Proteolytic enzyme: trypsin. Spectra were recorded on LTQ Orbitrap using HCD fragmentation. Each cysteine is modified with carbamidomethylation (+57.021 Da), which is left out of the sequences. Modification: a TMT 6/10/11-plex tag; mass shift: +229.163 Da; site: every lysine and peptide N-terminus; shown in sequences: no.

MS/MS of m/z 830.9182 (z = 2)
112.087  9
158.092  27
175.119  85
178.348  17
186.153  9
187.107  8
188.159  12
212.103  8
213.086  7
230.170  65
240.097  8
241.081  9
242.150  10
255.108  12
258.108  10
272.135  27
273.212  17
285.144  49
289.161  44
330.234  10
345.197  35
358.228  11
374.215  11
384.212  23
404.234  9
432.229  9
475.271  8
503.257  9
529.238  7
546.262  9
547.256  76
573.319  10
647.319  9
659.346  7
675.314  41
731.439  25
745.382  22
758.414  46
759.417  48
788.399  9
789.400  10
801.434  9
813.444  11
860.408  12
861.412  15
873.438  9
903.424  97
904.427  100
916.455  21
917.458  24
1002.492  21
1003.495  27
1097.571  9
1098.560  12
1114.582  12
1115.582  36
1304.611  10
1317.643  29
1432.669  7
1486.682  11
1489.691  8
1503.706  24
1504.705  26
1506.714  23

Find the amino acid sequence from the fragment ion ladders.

At charge 2+, a precursor m/z of 830.9182 gives a neutral mass of 1659.822 Da.

y series from the C-terminal end, starting value H2O + H+ (19.018):
y1 175.119: +156.101 = R
y2 289.161: +114.042 = N
y4 546.262: +257.101 = a mass that would fit A + W, or C(+57.02) + P, or E + Q
y5 659.346: +113.084 = L/I
y6 758.414: +99.068 = V
y7 873.438: +115.024 = D
y9 1114.582: +241.144 = a mass that would fit L/I + Q
Spacing between the final y ion and MH+: 546.25 = a gap, not read here

b series (read from the N-terminus; start 1.007, a proton):
b1 345.197: +344.190 = D with the terminal +229.16
b2 432.229: +87.032 = S
b3 547.256: +115.027 = D
b4 675.314: +128.058 = Q
b5 788.399: +113.085 = L/I
b6 903.424: +115.025 = D
b7 1002.492: +99.068 = V
b8 1115.582: +113.090 = L/I

The steps fix DSDQLDVL[257.101 Da]NR, where a mass stands for residues that they leave open. L = Leu or Ile.

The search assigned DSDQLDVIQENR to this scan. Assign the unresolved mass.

Gap 257.101 -> QE (257.101)
Whole peptide: calculated 1659.827 Da, measured 1659.822.

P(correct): 0.99
Peak labels: {"112.087": "imm. R-NH3", "158.092": "y(1)-NH3", "175.119": "y(1)", "230.170": "intact tag", "240.097": "internal-QE-H2O", "242.150": "internal-QL", "258.108": "internal-QE", "272.135": "y(2)-NH3", "289.161": "y(2)", "345.197": "b(1)", "404.234": "a(2)", "432.229": "b(2)", "546.262": "y(4)", "547.256": "b(3)", "647.319": "a(4)", "659.346": "y(5)", "675.314": "b(4)", "758.414": "y(6)", "788.399": "b(5)", "873.438": "y(7)", "903.424": "b(6)", "904.427": "b(6) M+1", "1002.492": "b(7)", "1097.571": "b(8)-H2O", "1114.582": "y(9)", "1115.582": "b(8)"}